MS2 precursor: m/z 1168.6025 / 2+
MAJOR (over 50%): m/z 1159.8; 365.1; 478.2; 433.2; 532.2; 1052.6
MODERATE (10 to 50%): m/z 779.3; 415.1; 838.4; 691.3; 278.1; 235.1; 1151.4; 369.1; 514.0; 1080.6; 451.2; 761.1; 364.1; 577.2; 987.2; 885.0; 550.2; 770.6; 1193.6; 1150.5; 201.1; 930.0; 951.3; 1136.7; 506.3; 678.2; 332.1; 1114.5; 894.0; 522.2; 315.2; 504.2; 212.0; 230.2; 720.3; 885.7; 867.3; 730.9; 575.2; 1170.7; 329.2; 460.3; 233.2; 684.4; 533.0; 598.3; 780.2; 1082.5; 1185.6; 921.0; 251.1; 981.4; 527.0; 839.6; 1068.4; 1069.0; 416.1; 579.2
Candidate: EAYSVQTPHTAVTLFNVLSMK
Estimated confidence: 99%
Mass error: +1.0 ppm
Backbone bonds with an ion: 16 of 20
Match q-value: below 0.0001
Neutral mass: 2335.190 Da
Stretches of unproven order: E1-A2, H9-T10, T13-L14, M20-K21
Marked peaks:
  278.1 y2
  365.1 y3
  478.2 y4
  577.2 y5
  691.3 y6
  838.4 y7
  1052.6 y9
  1151.4 y10
  730.9 y13 2+
  894.0 y16 2+
  987.2 y18 2+
  201.1 b2
  364.1 b3
  451.2 b4
  550.2 b5
  678.2 b6
  779.3 b7
  1114.5 b10
  1185.6 b11
  433.2 b4-H2O
  532.2 b5-H2O
  522.2 a5
  1159.8 parent-H2O 2+
  533.0 b5-H2O iso1
  780.2 b7 iso1
  839.6 y7 iso1

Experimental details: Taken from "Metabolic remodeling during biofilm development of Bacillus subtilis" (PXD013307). Material from Bacillus subtilis subsp. subtilis NCIB 3610 = ATCC 6051 = DSM 10 was analysed. Digest: trypsin. Frag. method: HCD. MS2 resolution: low (0.5 m/z tolerance).